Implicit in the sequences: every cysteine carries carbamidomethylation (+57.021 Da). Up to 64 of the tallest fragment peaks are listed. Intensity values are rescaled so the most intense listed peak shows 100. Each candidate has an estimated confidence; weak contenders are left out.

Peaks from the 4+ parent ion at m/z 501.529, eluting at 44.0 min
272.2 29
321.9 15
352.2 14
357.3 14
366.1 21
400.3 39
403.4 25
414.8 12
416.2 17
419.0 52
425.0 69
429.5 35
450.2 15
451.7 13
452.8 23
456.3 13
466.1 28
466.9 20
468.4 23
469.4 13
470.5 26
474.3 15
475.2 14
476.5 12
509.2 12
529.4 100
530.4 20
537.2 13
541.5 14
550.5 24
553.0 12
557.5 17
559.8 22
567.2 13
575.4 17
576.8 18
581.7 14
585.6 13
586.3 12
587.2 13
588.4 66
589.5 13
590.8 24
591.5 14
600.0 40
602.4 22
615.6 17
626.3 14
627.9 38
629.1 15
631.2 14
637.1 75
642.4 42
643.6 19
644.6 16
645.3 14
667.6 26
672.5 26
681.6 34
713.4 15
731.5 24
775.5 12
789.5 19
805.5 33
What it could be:
* (-17.03)-QSFKKEPGTLVYIEKPR - 99%
Modified residues: cyclisation to pyroglutamate on the N-terminus | Molecular formula: C93H147N23O26 | Monoisotopic mass: 2002.0888 Da | Explained intensity: 46% | Precursor neutral mass: 2002.087 Da
Assignments:
272.2 29 y2
321.9 15 ?
352.2 14 ?
357.3 14 ?
366.1 21 ?
400.3 39 y3
403.4 25 ?
414.8 12 b7 2+
416.2 17 ?
419.0 52 ?
425.0 69 y11 3+
429.5 35 ?
450.2 15 ?
451.7 13 ?
452.8 23 ?
456.3 13 ?
466.1 28 ?
466.9 20 ?
468.4 23 ?
469.4 13 ?
470.5 26 ?
474.3 15 b4
475.2 14 ?
476.5 12 ?
509.2 12 ?
529.4 100 y4
530.4 20 y4 isotope
537.2 13 ?
541.5 14 ?
550.5 24 b10 2+
553.0 12 ?
557.5 17 ?
559.8 22 y9 2+
567.2 13 ?
575.4 17 ?
576.8 18 ?
581.7 14 ?
585.6 13 ?
586.3 12 ?
587.2 13 ?
588.4 66 y10 2+
589.5 13 ?
590.8 24 ?
591.5 14 ?
600.0 40 b11 2+
602.4 22 b5
615.6 17 ?
626.3 14 ?
627.9 38 ?
629.1 15 ?
631.2 14 ?
637.1 75 y11 2+
642.4 42 y5
643.6 19 y5 isotope
644.6 16 ?
645.3 14 ?
667.6 26 ?
672.5 26 ?
681.6 34 b12 2+
713.4 15 b6-H2O
731.5 24 b6
775.5 12 ?
789.5 19 ?
805.5 33 y6

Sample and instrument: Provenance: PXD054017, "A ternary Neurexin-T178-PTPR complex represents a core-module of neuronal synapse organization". The study covers Mus musculus and Rattus norvegicus. Sample conditions: material: brain membrane fraction; treatment: affinity purification with anti-RTN4R; method: Orbitrap Elite, CID top10. The peptides come from proteins digested with trypsin. Fragment tolerance: 0.5 m/z.